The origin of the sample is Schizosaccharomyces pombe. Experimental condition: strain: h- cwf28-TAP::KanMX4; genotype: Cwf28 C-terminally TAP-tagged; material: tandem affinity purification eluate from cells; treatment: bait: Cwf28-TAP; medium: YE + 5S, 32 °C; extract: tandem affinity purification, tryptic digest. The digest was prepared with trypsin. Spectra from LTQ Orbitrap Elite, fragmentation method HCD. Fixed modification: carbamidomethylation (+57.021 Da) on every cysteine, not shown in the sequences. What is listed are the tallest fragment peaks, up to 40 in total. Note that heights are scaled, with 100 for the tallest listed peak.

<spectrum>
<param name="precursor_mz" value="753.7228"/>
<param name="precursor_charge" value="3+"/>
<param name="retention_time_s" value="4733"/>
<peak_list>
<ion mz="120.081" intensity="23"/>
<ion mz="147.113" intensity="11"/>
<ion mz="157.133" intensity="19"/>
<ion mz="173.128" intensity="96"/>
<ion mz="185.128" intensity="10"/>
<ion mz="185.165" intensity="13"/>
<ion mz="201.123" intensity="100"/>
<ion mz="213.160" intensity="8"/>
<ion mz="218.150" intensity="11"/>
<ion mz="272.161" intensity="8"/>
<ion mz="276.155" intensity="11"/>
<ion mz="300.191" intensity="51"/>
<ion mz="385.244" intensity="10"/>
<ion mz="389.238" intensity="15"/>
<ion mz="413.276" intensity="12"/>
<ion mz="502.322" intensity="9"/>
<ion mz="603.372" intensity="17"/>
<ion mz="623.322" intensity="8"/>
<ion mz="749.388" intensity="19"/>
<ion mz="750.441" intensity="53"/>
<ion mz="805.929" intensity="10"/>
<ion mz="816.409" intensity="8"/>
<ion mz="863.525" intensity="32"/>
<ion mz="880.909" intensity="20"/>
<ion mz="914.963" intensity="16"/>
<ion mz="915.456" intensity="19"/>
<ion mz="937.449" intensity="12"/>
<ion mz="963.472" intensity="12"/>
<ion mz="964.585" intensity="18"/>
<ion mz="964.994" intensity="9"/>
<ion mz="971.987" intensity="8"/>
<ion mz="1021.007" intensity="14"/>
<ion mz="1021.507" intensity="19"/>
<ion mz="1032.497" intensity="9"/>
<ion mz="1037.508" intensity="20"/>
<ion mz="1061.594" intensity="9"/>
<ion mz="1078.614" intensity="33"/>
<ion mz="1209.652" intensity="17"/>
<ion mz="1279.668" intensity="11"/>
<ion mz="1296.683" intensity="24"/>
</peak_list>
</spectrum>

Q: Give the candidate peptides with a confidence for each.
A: TVVLSDSNFSMNTLFTLLEK - 99%

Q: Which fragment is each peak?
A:
* 147.113 = y1
* 276.155 = y2
* 389.238 = y3
* 502.322 = y4
* 603.372 = y5
* 750.441 = y6
* 863.525 = y7
* 1078.614 = y9
* 1209.652 = y10
* 1296.683 = y11
* 201.123 = b2
* 300.191 = b3
* 413.276 = b4
* 816.409 = b8
* 963.472 = b9
* 1061.594 = y9-NH3
* 1279.668 = y11-NH3
* 1021.507 = y18-NH3++
* 1032.497 = b10-H2O
* 173.128 = a2
* 185.165 = internal VL-CO
* 213.160 = internal VL
* 120.081 = imm. F

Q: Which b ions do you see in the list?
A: b2, b3, b4, b8 and b9.

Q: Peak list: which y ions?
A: y1, y2, y3, y4, y5, y6, y7, y9, y10 and y11.

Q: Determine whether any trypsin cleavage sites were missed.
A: No missed cleavages.

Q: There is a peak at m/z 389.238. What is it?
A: m/z 389.238 is y3: the last 3 residues (LEK), charge 1+.